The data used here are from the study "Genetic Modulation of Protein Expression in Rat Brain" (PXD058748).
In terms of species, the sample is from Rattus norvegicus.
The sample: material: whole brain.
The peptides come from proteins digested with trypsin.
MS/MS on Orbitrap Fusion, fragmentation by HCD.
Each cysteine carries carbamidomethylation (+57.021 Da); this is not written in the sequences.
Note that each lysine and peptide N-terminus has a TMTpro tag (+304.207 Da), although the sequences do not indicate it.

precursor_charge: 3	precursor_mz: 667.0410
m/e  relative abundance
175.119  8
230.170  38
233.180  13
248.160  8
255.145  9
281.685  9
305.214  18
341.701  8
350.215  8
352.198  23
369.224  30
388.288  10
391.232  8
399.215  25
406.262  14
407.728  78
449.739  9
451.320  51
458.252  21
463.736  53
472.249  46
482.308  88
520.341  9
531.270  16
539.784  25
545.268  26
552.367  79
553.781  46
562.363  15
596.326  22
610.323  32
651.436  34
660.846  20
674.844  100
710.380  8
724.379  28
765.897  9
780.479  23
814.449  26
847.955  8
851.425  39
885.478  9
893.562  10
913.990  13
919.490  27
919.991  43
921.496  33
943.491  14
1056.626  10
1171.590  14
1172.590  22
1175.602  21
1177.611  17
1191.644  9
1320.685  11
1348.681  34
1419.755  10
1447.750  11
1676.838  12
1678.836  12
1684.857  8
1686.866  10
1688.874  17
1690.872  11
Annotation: 674.844 -> b8++ | 552.367 -> y2 | 407.728 -> b4++ | 463.736 -> b5-NH3++ | 451.320 -> y1 | 553.781 -> b6++ | 472.249 -> b5++ | 651.436 -> y3 | 1348.681 -> b8 | 610.323 -> b7++ | 724.379 -> b9++ | 814.449 -> b4 | 545.268 -> b6-NH3++ | 399.215 -> b4-NH3++ | 780.479 -> y4 | 305.214 -> tag ion | 562.363 -> b2 | 406.262 -> b1 | 943.491 -> b5 | 1320.685 -> a8 | 1447.750 -> b9 | 1419.755 -> y9-H2O | 893.562 -> y5 | 1056.626 -> y6 | 281.685 -> b2++ | 765.897 -> b10-H2O++ | 341.701 -> b3-NH3++ | 710.380 -> y9-H2O++ | 350.215 -> b3++
Putative peptide: TRHDEYLEVTK, 0.99
PTMs: only the fixed ones | Theoretical neutral mass: 1998.1031 Da | Mass error: -1.0 ppm | Matched intensity: 55% | Bonds covered: 10 of 10 | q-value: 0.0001 | Neutral mass: 1998.101 Da | Order taken from the database: none